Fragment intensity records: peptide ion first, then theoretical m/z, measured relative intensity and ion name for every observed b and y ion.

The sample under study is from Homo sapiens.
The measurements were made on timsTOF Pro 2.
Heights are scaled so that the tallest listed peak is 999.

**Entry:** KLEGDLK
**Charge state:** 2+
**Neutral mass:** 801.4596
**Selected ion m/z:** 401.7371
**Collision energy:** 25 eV
242.186:71 (b2)
260.197:287 (y2)
371.229:68 (b3)
375.224:68 (y3)
428.250:40 (b4)
432.245:214 (y4)
543.277:719 (b5)
561.288:387 (y5)
656.361:477 (b6)
674.372:999 (y6)

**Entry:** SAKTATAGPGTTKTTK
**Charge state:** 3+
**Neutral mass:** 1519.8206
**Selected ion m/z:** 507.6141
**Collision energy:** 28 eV
248.160:363 (y2)
349.208:355 (y3)
388.219:696 (b4)
417.240:733 (y8(2+))
445.751:525 (y9(2+))
459.256:570 (b5)
477.303:252 (y4)
481.269:644 (y10(2+))
531.793:488 (y11(2+))
560.304:918 (b6)
578.351:555 (y5)
617.836:999 (y13(2+))
631.341:237 (b7)
679.398:659 (y6)
681.883:422 (y14(2+))
687.865:111 (b15(2+))
688.362:733 (b8)
717.402:503 (y15(2+))
736.420:577 (y7)
785.415:659 (b9)
833.473:577 (y8)
842.437:363 (b10)
890.494:666 (y9)
961.531:326 (y10)
1062.579:370 (y11)

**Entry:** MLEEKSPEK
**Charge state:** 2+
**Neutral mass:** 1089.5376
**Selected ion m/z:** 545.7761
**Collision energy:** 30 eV
245.132:686 (b2)
276.155:686 (y2)
373.208:939 (y3)
460.240:212 (y4)
588.335:696 (y5)
631.312:484 (b5)
717.378:999 (y6)
718.344:101 (b6)
815.397:717 (b7)
846.420:717 (y7)
944.439:242 (b8)
959.504:454 (y8)

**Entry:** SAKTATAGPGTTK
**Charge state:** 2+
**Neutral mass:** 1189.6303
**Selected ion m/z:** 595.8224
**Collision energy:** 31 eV
388.219:901 (b4)
459.256:868 (b5)
503.282:802 (y5)
560.304:770 (y6)
631.341:999 (y7)
732.389:344 (y8)
803.426:672 (y9)
904.473:688 (y10)
1032.568:999 (y11)

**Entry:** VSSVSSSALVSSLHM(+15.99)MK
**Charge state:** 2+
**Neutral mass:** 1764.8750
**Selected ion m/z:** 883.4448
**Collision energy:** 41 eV
562.248:328 (y4)
705.341:999 (b8)
849.396:984 (y7)
917.494:716 (b10)
948.464:656 (y8)
1306.649:641 (y12)

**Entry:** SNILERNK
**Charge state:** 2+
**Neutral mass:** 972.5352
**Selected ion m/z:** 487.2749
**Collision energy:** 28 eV
202.082:453 (b2)
315.166:215 (b3)
417.257:300 (y3)
659.383:999 (y5)
772.468:379 (y6)
827.437:94 (b7)
886.510:133 (y7)

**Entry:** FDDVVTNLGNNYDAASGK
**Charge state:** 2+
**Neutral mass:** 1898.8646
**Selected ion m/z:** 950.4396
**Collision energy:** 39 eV
204.134:518 (y2)
291.166:319 (y3)
362.203:335 (y4)
378.130:408 (b3)
433.241:403 (y5)
477.198:282 (b4)
548.267:340 (y6)
576.266:429 (b5)
677.314:256 (b6)
711.331:303 (y7)
791.357:559 (b7)
825.374:261 (y8)
904.441:382 (b8)
939.417:230 (y9)
961.463:267 (b9)
996.438:999 (y10)
1075.505:267 (b10)
1109.522:230 (y11)
1189.548:120 (b11)
1223.565:460 (y12)
1324.613:136 (y13)
1352.612:152 (b12)
1423.681:110 (y14)
1696.745:199 (b16)

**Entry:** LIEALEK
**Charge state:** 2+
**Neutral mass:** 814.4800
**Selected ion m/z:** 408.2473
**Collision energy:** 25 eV
227.175:81 (b2)
276.155:110 (y2)
356.218:44 (b3)
389.239:144 (y3)
427.255:10 (b4)
589.319:999 (y5)
702.403:546 (y6)

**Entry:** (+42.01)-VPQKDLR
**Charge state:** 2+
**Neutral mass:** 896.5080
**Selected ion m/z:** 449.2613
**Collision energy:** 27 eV
288.203:826 (y2)
367.198:223 (b3)
403.230:192 (y3)
495.293:101 (b4)
531.325:308 (y4)
610.320:999 (b5)
723.404:91 (b6)

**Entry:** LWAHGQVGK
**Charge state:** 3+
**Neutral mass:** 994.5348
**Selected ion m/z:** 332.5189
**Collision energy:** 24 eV
313.174:336 (y6(2+))
348.693:462 (y7(2+))
441.733:634 (y8(2+))
488.283:999 (y5)
565.288:194 (b5)
625.342:962 (y6)
693.347:455 (b6)
696.379:902 (y7)

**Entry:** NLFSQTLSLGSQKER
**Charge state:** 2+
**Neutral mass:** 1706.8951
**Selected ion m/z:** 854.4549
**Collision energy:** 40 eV
375.203:801 (b3)
462.235:185 (b4)
560.315:345 (y4)
590.293:407 (b5)
691.341:481 (b6)
704.369:617 (y6)
817.453:308 (y7)
904.485:839 (y8)
1017.569:999 (y9)
1118.616:345 (y10)
1333.707:679 (y12)